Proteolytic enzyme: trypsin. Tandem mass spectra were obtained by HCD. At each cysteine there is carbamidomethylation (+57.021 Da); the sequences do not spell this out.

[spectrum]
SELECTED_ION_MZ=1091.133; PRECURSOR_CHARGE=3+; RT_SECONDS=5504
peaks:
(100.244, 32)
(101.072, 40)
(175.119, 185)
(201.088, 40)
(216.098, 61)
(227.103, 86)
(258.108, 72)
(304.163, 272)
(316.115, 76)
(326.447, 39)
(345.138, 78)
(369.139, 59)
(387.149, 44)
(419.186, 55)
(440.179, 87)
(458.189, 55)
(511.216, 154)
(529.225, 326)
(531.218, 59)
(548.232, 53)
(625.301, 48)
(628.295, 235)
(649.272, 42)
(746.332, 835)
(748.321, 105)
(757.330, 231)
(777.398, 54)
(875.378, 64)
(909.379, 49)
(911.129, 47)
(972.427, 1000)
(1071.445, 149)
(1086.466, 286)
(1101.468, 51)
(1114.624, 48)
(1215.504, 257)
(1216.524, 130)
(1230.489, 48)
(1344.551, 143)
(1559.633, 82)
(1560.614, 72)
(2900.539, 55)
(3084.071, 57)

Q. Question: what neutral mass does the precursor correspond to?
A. Take the m/z, subtract 1.00728, multiply what remains by 3, and you get 3270.377 Da.

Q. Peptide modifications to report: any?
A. Modifications to report: none.

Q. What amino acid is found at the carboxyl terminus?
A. Residue: arginine (R).

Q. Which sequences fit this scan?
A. EGEAAAVEGPCPSQESLSQEENPEPTEDER
Estimated probability: 99%
Could also be: nothing close

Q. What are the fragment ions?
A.
| m/z | ion |
|---|---|
| 101.072 | imm(Q) |
| 175.119 | y1 |
| 201.088 | internal EA |
| 216.098 | internal SQ |
| 227.103 | internal PE |
| 258.108 | internal QE |
| 304.163 | y2 |
| 316.115 | b3 |
| 345.138 | internal SQE |
| 369.139 | b4-H2O |
| 387.149 | b4 |
| 419.186 | y3 |
| 440.179 | b5-H2O |
| 458.189 | b5 |
| 511.216 | b6-H2O |
| 529.225 | b6 |
| 548.232 | y4 |
| 628.295 | b7 |
| 649.272 | y5 |
| 746.332 | y6 |
| 757.330 | b8 |
| 875.378 | y7 |
| 972.427 | y8 |
| 1071.445 | b11 |
| 1086.466 | y9 |
| 1215.504 | y10 |
| 1344.551 | y11 |
| 1559.633 | y13 |